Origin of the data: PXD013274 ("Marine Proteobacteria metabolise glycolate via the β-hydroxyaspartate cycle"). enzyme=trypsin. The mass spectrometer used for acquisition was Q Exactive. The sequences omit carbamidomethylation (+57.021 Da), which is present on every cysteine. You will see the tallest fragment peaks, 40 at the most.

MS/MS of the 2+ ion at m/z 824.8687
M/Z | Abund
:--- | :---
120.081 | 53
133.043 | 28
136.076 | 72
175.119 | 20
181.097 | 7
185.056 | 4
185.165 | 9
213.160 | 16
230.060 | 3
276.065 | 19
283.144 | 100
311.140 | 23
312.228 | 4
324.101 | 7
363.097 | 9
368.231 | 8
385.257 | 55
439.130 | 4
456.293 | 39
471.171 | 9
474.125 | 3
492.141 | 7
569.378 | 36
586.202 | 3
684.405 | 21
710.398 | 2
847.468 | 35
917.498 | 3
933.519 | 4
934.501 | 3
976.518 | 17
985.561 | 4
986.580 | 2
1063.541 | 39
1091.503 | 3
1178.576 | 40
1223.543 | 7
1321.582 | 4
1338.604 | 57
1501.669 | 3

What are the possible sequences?
- FYCDSEYDLAPLR (prob. 99%)

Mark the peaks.
120.08 [Imm-F], 133.04 [Imm-C(cam)], 136.08 [Imm-Y], 175.12 [y1], 276.07 [int. CD], 283.14 [a2], 311.14 [b2], 324.10 [int. YC], 363.10 [int. CDS], 368.23 [y3-NH3], 385.26 [y3], 439.13 [int. YCD], 456.29 [y4], 471.17 [b3], 492.14 [int. CDSE], 569.38 [y5], 586.20 [b4], 684.41 [y6], 847.47 [y7], 976.52 [y8], 1063.54 [y9], 1178.58 [y10], 1321.58 [y11-NH3], 1338.60 [y11], 1501.67 [y12]

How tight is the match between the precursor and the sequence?
Theoretical m/z 824.8692; mass error -0.6 ppm.

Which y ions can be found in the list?
y1, y3, y4, y5, y6, y7, y8, y9, y10, y11 and y12.